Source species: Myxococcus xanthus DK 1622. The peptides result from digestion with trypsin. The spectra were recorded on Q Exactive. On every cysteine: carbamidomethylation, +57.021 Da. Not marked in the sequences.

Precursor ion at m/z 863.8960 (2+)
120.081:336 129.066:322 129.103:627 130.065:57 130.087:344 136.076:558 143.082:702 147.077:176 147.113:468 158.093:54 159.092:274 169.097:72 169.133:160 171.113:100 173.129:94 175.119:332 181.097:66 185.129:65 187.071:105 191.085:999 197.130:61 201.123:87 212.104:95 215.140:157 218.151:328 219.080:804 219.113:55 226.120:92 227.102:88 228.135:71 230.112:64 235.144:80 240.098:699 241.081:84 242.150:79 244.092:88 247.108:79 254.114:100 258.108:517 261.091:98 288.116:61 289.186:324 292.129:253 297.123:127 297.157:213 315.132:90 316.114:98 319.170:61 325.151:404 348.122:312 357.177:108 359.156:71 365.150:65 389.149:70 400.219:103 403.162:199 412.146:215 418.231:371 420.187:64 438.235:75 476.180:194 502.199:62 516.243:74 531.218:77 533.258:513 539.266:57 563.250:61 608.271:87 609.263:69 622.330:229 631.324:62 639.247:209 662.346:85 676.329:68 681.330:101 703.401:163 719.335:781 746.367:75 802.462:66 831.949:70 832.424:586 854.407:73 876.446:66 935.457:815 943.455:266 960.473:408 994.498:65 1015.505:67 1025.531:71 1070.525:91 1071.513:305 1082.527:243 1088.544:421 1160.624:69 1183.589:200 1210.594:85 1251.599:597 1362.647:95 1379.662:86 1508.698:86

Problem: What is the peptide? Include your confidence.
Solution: SMEQYQQLWDEAAK, probability 90%

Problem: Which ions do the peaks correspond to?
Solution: y1 at 147.113, y2 at 218.151, y3 at 289.186, y4 at 418.231, y5 at 533.258, y6 at 719.335, y7 at 832.424, y8 at 960.473, y9 at 1088.544, y10 at 1251.599, y11 at 1379.662, y12 at 1508.698, b2 at 219.080, b3 at 348.122, b4 at 476.180, b5 at 639.247, y1-18 at 129.103, y1-17 at 130.087, y2-17 at 201.123, y4-18 at 400.219, y8-17 at 943.455, y9-18 at 1070.525, y9-17 at 1071.513, y11-17 at 1362.647, y11-18(2+) at 681.330, a2 at 191.085, AA internal at 143.082, QL internal at 242.150, ME internal at 261.091, QY internal at 292.129, DEA internal at 316.114, MEQ internal at 389.149, QYQ internal at 420.187, Imm-Y at 136.076, Imm-W at 159.092
Another precursor seems to contribute: EQGDLTFPTDGFVSGR [z=2] - y1 at 175.119, b2 at 258.108, b3 at 315.132, y3 at 319.170, y6 at 622.330, y9 at 935.457, y10 at 1082.527